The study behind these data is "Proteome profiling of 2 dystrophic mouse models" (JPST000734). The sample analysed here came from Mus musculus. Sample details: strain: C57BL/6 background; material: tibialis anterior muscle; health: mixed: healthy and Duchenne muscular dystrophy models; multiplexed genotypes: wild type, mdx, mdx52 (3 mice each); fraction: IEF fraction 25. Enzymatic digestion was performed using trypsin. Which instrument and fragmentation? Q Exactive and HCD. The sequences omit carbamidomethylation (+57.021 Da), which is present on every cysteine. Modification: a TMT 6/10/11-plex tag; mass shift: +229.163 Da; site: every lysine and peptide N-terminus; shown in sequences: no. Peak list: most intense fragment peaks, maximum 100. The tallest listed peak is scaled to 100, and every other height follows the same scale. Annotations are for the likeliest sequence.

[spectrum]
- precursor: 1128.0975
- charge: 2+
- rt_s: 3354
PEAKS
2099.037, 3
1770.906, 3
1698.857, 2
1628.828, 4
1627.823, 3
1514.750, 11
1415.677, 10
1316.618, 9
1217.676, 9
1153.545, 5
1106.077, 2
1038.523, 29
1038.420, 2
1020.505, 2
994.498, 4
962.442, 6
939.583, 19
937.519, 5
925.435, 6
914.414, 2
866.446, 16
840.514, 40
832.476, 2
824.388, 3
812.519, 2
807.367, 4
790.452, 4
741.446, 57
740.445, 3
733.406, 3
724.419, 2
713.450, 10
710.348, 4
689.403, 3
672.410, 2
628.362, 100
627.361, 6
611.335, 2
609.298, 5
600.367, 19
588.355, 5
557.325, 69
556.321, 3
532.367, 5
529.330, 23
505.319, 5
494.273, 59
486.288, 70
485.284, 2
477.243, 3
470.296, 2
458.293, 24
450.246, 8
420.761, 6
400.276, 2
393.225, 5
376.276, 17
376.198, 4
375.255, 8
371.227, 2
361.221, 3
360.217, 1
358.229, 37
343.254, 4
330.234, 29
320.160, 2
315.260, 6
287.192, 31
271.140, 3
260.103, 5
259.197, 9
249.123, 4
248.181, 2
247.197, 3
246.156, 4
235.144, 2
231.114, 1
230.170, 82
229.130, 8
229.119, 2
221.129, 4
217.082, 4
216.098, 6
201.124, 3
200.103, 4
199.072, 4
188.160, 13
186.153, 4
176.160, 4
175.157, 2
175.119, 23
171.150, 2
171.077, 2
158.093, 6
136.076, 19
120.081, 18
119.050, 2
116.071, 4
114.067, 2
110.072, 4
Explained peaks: 175.119 -> y1 +R, 246.156 -> y2 +A, 393.225 -> y3 +F, 494.273 -> y4 +T, 609.298 -> y5 +D, 710.348 -> y6 +T, 824.388 -> y7 +N, 925.435 -> y8 +T, 1038.523 -> y9 +I, 1153.545 -> y10 +D, 1316.618 -> y11 +Y, 1415.677 -> y12 +V, 1514.750 -> y13 +V, 1627.823 -> y14 +I, 1698.857 -> y15 +A, 287.192 -> b1 +G, 358.229 -> b2 +A, 486.288 -> b3 +Q, 557.325 -> b4 +A, 628.362 -> b5 +A, 741.446 -> b6 +I, 840.514 -> b7 +V, 939.583 -> b8 +V, 1217.676 -> b10 +YD, 158.093 -> y1-NH3, 229.130 -> y2-NH3, 376.198 -> y3-NH3, 477.243 -> y4-NH3, 807.367 -> y7-NH3, 1020.505 -> y9-H2O, 611.335 -> b5-NH3, 724.419 -> b6-NH3, 259.197 -> a1, 330.234 -> a2, 458.293 -> a3, 529.330 -> a4, 600.367 -> a5, 713.450 -> a6, 812.519 -> a7, 199.072 -> internal TD-H2O, 200.103 -> internal AQ, 201.124 -> internal DI-CO, 216.098 -> internal TN, 217.082 -> internal TD, 221.129 -> internal TF-CO, 229.119 -> internal DI, 231.114 -> internal TF-H2O, 249.123 -> internal TF, 271.140 -> internal AQA, 320.160 -> internal TFA, 120.081 -> imm F, 136.076 -> imm Y, 230.170 -> intact tag, 1628.828 -> y14 13C
Ranked matches:
1. GAQAAIVVYDITNTDTFAR (confident, 99%)
PTMs: only the fixed ones | Chemical formula: C97[13C]4H160N25[15N]O32 | Matched intensity: 83% | From protein: Ras-related protein Rab-5C (Rab5c, P35278) | Residues: 93-111 | Protein's organism: Mus musculus